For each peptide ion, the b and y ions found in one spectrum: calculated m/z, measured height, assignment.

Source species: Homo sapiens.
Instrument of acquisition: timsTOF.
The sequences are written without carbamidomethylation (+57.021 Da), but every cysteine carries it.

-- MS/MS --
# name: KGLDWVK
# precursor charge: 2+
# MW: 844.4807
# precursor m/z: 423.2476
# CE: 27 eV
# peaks
(246.181,590) y2
(299.208,463) b3
(414.235,545) b4
(432.261,999) y3
(547.287,368) y4
(600.314,350) b5
(660.372,445) y5
(699.382,695) b6
(717.393,913) y6

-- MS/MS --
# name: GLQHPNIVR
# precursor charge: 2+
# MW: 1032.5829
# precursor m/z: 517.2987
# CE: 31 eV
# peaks
(274.187,154) y2
(299.171,173) b3
(387.271,305) y3
(436.230,133) b4
(501.314,114) y4
(533.283,80) b5
(598.367,999) y5
(647.326,187) b6
(735.426,277) y6
(760.410,187) b7
(859.478,99) b8
(863.485,154) y7

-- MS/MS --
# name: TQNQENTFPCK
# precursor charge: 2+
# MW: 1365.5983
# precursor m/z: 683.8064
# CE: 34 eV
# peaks
(230.114,999) b2
(307.143,618) y2
(344.156,494) b3
(404.196,947) y3
(551.265,989) y4
(652.312,505) y5
(766.355,793) y6
(963.417,793) b8
(1137.499,402) y9
(1265.558,536) y10